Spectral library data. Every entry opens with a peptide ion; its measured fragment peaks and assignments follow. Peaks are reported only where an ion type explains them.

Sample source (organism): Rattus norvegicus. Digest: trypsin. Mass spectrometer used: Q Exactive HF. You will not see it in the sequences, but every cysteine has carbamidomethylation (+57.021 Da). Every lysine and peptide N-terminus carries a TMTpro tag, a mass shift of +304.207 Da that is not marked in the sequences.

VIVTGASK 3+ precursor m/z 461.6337
(141.066, 27) = int(TG-H2O), (159.076, 136) = int(TG), (173.128, 13) = int(VT-CO)
(183.113, 52) = int(VT-H2O), (201.123, 14) = int(VT), (216.097, 12) = int(GAS)
(230.113, 24) = int(TGA), (305.214, 140) = cleaved tag, (376.288, 110) = a1+
(404.282, 637) = b1+, (451.319, 390) = y1+, (489.371, 50) = a2+
(517.366, 999) = b2+, (520.341, 72) = y2-H2O+, (538.352, 584) = y2+
(588.440, 36) = a3+, (591.380, 60) = y3-H2O+, (609.389, 110) = y3+
(616.435, 382) = b3+, (648.399, 70) = y4-H2O+, (666.410, 191) = y4+
(699.472, 171) = b4-H2O+, (717.482, 85) = b4+, (749.447, 42) = y5-H2O+
(756.493, 94) = b5-H2O+, (767.458, 87) = y5+, (774.504, 128) = b5+
(845.538, 12) = b6+
Confidence in the match: almost certain

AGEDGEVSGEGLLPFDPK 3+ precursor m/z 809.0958
(120.081, 61) = immonium F, (145.061, 37) = int(SG), (187.071, 113) = int(GE)
(217.134, 95) = int(PF-CO), (244.093, 59) = int(GEG), (245.128, 40) = int(PF)
(274.103, 54) = int(SGE), (302.099, 16) = int(GED), (305.214, 58) = cleaved tag
(331.125, 66) = int(SGEG), (360.155, 134) = int(PFD), (376.252, 53) = b1+
(433.273, 24) = b2+, (451.320, 135) = y1+, (548.373, 999) = y2+
(562.316, 65) = b3+, (663.400, 154) = y3+, (677.343, 154) = b4+
(734.364, 97) = b5+, (835.411, 55) = a6+, (845.396, 60) = b6-H2O+
(863.406, 730) = b6+, (907.521, 546) = y5+, (934.480, 36) = a7+
(944.465, 75) = b7-H2O+, (962.475, 471) = b7+, (1020.605, 61) = y6+
(1031.496, 107) = b8-H2O+, (1049.507, 202) = b8+, (1088.519, 74) = b9-H2O+
(1106.526, 49) = b9+, (1217.564, 33) = b10-H2O+, (1235.571, 79) = b10+
(1274.582, 49) = b11-H2O+, (1292.593, 288) = b11+, (1377.682, 43) = a12+
(1405.679, 112) = b12+, (1518.761, 33) = b13+
Confidence in the match: almost certain